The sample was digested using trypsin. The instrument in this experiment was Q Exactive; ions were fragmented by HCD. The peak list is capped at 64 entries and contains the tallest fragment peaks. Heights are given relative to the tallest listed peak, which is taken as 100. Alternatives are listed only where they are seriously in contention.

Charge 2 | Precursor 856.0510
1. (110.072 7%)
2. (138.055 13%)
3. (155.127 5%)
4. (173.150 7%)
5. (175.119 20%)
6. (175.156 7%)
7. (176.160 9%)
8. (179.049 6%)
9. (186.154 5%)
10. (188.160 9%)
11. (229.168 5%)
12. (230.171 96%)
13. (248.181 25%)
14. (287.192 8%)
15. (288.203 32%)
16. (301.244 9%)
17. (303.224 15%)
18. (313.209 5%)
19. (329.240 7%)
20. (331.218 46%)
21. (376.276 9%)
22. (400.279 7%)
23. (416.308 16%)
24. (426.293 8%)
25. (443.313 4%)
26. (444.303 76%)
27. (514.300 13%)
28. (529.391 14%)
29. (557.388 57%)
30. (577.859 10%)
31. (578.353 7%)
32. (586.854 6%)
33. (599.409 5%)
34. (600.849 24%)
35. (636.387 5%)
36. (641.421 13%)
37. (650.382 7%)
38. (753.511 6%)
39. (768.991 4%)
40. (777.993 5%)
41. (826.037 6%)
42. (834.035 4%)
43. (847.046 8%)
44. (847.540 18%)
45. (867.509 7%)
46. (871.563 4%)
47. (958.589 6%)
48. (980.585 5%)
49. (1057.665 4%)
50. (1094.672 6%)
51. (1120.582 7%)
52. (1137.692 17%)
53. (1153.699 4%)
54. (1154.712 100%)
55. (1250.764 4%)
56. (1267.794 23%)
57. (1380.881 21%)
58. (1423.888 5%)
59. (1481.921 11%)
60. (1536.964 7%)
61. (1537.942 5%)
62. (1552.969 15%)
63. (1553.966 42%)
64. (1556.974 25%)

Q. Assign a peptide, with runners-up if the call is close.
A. {"[+229.1629]-TLLPVSK[+229.1629]PEIR": 0.99}

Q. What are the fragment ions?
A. y1 (175.119); y2 (288.203); y4 (514.300); y5 (871.563); y6 (958.589); y7 (1057.665); y8 (1154.712); y8 2+ (577.859); y9 (1267.794); y10 (1380.881); b1 (331.218); b2 (444.303); b3 (557.388); b5 (753.511); b7 2+ (599.409); b9 (1423.888); b10 2+ (768.991); y8-NH3 (1137.692); y9-NH3 (1250.764); b2-H2O (426.293); a1 (303.224); a2 (416.308); a3 (529.391); precursor-H2O 2+ (847.046); precursor-NH3 2+ (847.540); int. PVSK[+229.1629] (641.421); tag ion (230.171)

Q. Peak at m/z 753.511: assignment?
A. It is b5 at m/z 753.511: the first 5 residues (TLLPV), charge 1+.